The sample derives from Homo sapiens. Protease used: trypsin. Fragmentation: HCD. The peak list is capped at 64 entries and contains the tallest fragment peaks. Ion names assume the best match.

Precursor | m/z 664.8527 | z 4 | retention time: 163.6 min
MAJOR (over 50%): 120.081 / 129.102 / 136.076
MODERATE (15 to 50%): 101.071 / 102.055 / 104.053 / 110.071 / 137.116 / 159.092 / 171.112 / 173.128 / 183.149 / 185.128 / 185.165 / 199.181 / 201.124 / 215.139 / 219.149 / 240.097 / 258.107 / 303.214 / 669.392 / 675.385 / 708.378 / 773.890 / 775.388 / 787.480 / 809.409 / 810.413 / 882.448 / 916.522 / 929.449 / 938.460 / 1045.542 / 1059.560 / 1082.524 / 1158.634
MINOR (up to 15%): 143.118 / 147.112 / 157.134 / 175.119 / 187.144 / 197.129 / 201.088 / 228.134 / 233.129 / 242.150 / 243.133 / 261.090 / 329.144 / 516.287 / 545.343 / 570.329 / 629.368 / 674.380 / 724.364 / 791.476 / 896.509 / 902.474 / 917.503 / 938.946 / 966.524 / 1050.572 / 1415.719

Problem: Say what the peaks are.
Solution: 101.071 is imm(Q); 102.055 is imm(E); 104.053 is imm(M); 129.102 is y1-H2O; 147.112 is y1; 185.165 is a2; 303.214 is y2; 329.144 is EQA internal; 545.343 is y4; 669.392 is b6; 674.380 is y5; 708.378 is y11²⁺; 773.890 is y12²⁺; 787.480 is y6; 809.409 is y13²⁺; 916.522 is y7; 929.449 is y15-NH3²⁺; 1045.542 is y8; 1158.634 is y9; 1415.719 is y11

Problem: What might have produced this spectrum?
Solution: VLKEQALQEAMEQLEQ(+0.98)LELERK
ID confidence: very high, 99%

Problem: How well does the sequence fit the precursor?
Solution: The calculated m/z equals 664.8520; accordingly, the error equals +1.0 ppm.

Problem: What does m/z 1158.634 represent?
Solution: m/z 1158.634 is labelled y9, which refers to the last 9 residues (LEQLELERK), charge 1+.

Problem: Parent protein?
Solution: Switch-associated protein 70 (SWAP70, Q9UH65), residues 490 to 511.